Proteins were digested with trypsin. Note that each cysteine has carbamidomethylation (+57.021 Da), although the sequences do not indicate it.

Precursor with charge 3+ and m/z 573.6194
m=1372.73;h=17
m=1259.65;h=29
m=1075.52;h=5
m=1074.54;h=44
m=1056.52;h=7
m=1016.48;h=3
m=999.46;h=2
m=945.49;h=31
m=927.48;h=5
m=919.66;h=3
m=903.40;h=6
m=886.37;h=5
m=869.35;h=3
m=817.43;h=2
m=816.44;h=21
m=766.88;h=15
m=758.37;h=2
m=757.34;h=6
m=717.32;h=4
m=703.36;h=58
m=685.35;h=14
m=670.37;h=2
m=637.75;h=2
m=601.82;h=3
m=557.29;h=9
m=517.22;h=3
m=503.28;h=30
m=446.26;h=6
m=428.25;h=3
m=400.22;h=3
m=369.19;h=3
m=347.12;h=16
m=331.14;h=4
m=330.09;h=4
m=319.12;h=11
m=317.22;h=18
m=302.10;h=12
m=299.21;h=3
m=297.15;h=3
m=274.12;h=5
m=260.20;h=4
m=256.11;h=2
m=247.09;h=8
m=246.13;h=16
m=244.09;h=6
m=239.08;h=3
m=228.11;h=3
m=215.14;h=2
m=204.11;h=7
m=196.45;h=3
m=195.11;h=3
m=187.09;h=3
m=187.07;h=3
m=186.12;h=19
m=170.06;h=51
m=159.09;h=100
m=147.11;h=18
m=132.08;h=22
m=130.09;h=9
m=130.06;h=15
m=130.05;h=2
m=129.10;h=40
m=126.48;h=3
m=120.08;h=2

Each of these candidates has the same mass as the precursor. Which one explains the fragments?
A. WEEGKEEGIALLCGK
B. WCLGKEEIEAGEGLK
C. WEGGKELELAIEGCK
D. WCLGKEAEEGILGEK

Choose B, WCLGKEEIEAGEGLK. Matched b and y ions per candidate: 3 for A, 17 for B, 3 for C and 10 for D.

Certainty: 0.99
Labelled peaks: immonium W (159.09), y7 (703.36), y10 (1074.54), y1-H2O (129.10), y9 (945.49), y5 (503.28), y12 (1259.65), y8 (816.44), internal GK (186.12), y1 (147.11), y3 (317.22), y13 (1372.73), b2 (347.12), internal CL-CO (246.13), y14++ (766.88), y7-H2O (685.35), a2 (319.12), y1-NH3 (130.09), y6-NH3 (557.29), y10-H2O (1056.52), b7 (903.40), y4 (446.26), b6-NH3 (757.34), internal GEG (244.09), internal CL (274.12), y9-H2O (927.48), b7-NH3 (886.37), internal CLG (331.14), y2 (260.20), y4-H2O (428.25), b8 (1016.48), y8-NH3++ (400.22), y11++ (601.82), internal GE (187.07), y3-H2O (299.21), b4 (517.22), b8-NH3 (999.46), y14-NH3++ (758.37)